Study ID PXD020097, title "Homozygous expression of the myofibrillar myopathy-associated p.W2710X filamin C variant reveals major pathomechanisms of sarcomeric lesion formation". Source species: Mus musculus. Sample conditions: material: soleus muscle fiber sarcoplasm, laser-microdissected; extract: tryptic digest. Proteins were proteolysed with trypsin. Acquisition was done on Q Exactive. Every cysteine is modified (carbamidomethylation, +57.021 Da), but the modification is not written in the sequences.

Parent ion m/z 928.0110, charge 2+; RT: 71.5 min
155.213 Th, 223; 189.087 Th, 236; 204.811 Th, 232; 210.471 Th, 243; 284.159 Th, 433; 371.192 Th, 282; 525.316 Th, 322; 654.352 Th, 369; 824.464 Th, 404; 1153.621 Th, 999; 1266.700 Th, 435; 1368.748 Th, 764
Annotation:
mz,ion
525.32,y4
654.35,y5
824.46,y7
1153.62,y10
1266.70,y11
189.09,b2
284.16,b3-H2O
371.19,b4-H2O
Sequence: STISVTLTVEAVEHQIK
Certainty: 90%
PTMs: none | Chemical formula: C81H139N21O28 | Precursor error: -1.3 ppm | Share of listed intensity explained: 70% | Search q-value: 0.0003 | Neutral mass: 1854.007 Da | Order not fixed by the main ion series: S1-T2, I3-T6, T8-E10, A11-V12, H14-K17